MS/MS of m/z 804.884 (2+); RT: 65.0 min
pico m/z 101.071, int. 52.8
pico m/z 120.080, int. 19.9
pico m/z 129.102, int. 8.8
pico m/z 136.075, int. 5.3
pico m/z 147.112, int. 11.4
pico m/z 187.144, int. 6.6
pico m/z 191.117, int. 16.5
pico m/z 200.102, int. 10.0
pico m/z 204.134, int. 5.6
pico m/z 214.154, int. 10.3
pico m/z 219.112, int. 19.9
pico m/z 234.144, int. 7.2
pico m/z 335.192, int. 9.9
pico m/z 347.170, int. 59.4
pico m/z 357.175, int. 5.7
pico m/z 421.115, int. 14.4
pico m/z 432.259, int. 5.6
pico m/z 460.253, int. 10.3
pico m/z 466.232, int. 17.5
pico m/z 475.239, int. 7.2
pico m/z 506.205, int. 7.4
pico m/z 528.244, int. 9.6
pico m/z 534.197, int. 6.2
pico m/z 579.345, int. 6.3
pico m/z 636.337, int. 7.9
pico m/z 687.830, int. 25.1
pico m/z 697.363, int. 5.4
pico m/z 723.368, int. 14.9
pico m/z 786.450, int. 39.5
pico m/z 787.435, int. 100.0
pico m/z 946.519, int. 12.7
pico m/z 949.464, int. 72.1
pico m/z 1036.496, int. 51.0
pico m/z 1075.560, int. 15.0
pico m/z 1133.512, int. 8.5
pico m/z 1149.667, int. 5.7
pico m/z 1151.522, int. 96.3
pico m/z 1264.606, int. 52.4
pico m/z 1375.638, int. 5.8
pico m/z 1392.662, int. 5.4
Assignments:
* 101.071 = imm Q
* 129.102 = y1-H2O
* 136.075 = imm Y
* 147.112 = y1
* 421.115 = b3
* 506.205 = a4
* 534.197 = b4
* 946.519 = y8
* 1075.560 = y9
Candidate peptides:
- C[+39.9949]YNIETVEDQKVK	weak

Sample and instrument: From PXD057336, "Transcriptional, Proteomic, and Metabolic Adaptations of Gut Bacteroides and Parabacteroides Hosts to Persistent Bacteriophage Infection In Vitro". The proteins underwent trypsin digestion. Fragment spectra were generated by HCD and measured on Orbitrap Exploris 480.